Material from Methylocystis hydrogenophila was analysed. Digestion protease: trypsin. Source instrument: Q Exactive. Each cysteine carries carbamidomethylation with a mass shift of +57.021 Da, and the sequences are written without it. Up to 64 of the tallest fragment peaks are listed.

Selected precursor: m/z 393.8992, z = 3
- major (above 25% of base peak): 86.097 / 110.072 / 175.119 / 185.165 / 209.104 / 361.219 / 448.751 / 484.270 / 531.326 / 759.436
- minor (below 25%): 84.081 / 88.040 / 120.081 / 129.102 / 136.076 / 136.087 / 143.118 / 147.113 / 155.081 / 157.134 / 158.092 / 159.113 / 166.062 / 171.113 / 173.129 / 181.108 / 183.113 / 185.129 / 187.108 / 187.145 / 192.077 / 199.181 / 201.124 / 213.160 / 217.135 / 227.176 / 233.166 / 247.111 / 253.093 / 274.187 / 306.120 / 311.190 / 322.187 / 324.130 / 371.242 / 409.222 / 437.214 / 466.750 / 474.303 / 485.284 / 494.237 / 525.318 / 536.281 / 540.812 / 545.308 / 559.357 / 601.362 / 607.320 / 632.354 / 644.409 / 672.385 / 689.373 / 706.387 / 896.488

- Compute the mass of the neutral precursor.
  1178.676 Da; that is (m/z − 1.00728) times 3.

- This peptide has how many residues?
  Peptide length = 11 residues.

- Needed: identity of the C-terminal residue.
  Arginine, R.

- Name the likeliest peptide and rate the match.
  VIAHDLGISVR
Confidence: almost certain, 99%

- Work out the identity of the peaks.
  - 86.10: immonium L/I
- 88.04: immonium D
- 110.07: immonium H
- 143.12: internal-LG-CO
- 157.13: internal-IA-CO
- 158.09: y1-NH3
- 159.11: internal-SV-CO
- 171.11: internal-LG
- 173.13: internal-IS-CO
- 175.12: y1
- 181.11: internal-AH-CO
- 183.11: internal-IS-H2O
- 185.13: internal-IA
- 185.17: a2
- 187.11: internal-SV
- 201.12: internal-IS
- 209.10: internal-AH
- 213.16: b2
- 253.09: internal-HD
- 274.19: y2
- 322.19: internal-IAH
- 324.13: internal-AHD
- 361.22: y3
- 437.21: internal-IAHD
- 448.75: y8++
- 474.30: y4
- 484.27: y9++
- 531.33: y5
- 536.28: b5
- 540.81: y10++
- 644.41: y6
- 706.39: b7
- 759.44: y7
- 896.49: y8

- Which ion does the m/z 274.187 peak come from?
  mz=274.187; ion=y2; description=the last 2 residues (VR), charge 1+